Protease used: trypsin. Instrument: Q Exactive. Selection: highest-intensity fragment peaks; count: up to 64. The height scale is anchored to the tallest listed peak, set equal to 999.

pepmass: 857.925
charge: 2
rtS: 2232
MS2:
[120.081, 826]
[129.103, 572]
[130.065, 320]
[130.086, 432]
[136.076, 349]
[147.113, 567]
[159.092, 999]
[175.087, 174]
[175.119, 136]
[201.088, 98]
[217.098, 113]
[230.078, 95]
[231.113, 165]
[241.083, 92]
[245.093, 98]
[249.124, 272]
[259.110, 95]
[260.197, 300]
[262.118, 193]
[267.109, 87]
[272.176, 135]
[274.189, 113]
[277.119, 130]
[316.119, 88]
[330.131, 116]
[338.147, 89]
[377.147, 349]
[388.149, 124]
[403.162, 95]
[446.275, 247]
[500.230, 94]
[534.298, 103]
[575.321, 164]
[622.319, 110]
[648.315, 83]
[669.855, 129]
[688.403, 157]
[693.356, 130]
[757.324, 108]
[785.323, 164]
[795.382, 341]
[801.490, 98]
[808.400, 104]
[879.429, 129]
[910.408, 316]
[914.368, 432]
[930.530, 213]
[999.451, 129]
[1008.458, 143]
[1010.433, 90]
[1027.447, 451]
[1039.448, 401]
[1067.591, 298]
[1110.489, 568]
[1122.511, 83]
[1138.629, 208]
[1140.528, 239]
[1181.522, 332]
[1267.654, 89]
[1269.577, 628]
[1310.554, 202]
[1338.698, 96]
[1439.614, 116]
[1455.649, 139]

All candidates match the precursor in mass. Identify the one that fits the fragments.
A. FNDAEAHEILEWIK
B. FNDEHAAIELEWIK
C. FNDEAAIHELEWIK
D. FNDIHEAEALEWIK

FNDAEAHEILEWIK, candidate A. For the b and y ions, the match counts are 21 for A, 15 for B, 16 for C and 13 for D.

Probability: 99%
Annotation:
* 120.081 = immonium F
* 129.103 = y1-H2O
* 130.086 = y1-NH3
* 147.113 = y1
* 159.092 = immonium W
* 201.088 = internal AE
* 230.078 = internal ND
* 245.093 = b2-NH3
* 260.197 = y2
* 262.118 = b2
* 267.109 = internal HE
* 338.147 = internal EAH
* 377.147 = b3
* 446.275 = y3
* 534.298 = y8²⁺
* 575.321 = y4
* 669.855 = y11²⁺
* 688.403 = y5
* 757.324 = a7
* 785.323 = b7
* 801.490 = y6
* 914.368 = b8
* 930.530 = y7
* 999.451 = a9
* 1010.433 = b9-NH3
* 1027.447 = b9
* 1067.591 = y8
* 1122.511 = b10-H2O
* 1138.629 = y9
* 1140.528 = b10
* 1267.654 = y10
* 1269.577 = b11
* 1338.698 = y11
* 1455.649 = b12
Probably co-isolated: EFEEAAEDFMNEVR/2 at m/z 858.36, with y1 175.119, y2 274.189, b2 277.119, y5 648.315, y6 795.382, y7 910.408, y8 1039.448, y9 1110.489, y10 1181.522, y12 1439.614